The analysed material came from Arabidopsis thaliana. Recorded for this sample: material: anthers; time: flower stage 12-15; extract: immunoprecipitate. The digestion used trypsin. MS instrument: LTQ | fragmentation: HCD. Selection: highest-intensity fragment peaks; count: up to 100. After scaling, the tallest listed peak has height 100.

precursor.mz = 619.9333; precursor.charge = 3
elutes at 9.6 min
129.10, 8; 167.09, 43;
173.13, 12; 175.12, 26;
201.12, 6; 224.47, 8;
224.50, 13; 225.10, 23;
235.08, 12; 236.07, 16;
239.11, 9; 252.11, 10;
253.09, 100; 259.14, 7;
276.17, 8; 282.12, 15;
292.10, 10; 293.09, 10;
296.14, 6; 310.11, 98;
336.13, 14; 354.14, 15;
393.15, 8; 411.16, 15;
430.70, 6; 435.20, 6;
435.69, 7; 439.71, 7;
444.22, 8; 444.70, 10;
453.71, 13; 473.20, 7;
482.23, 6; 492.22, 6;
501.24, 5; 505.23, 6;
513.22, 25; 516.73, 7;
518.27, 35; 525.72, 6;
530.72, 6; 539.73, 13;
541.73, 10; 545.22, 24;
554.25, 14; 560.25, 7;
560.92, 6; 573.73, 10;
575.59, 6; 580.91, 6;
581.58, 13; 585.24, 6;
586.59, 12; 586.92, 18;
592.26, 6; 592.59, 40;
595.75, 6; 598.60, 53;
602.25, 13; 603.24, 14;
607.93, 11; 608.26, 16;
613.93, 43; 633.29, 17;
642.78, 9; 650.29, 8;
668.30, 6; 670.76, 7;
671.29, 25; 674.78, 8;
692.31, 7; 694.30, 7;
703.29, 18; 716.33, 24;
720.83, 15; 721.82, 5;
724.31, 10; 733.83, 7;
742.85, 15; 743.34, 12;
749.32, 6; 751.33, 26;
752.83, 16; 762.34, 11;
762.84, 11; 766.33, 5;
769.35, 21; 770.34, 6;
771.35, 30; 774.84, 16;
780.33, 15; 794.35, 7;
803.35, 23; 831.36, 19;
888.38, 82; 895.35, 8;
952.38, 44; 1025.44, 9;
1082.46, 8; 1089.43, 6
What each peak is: {"b2": 310.11, "y8-64": 888.38, "precursor-64(3+)": 598.60, "y8": 952.38, "precursor-18(3+)": 613.93, "y4": 518.27, "b7-18": 751.33, "y1": 175.12, "y9-64(2+)": 513.22, "y9(2+)": 545.22, "y6-64": 716.33, "b7": 769.35, "y7-64": 831.36, "y5": 633.29, "y14(2+)": 774.84, "y6": 780.33, "a2": 282.12, "b3": 411.16, "y15(3+)": 581.58, "b10(2+)": 539.73, "b8(2+)": 453.71, "int. TV-28": 173.13, "b2-18": 292.10, "y13(2+)": 724.31, "b8-18(2+)": 444.70, "y9-64": 1025.44, "y12-64(2+)": 642.78, "int. TH": 239.11, "y7": 895.35, "b6-18": 650.29, "y2": 276.17, "b3-18": 393.15, "y12(2+)": 674.78, "y2-17": 259.14, "y13-64(2+)": 692.31, "b12(2+)": 670.76, "y10(2+)": 595.75, "int. TV": 201.12, "b6": 668.30, "y9": 1089.43, "b10-18(2+)": 530.72, "int. H(cam)T": 296.14, "b4-18": 492.22, "y4-17": 501.24, "y14-17(2+)": 766.33}
Top candidate: DH(cam)TVSATHGDM(ox)DQNTR
Posterior probability: 0.25
Other candidates: D(cam)HTVSATHGDM(ox)DQNTR, probability 0.10; (cam)-DHTVSATHGDM(ox)DQNTR, probability 0.10
These differ only in where the modification sits.
Observed mass: 1856.778 Da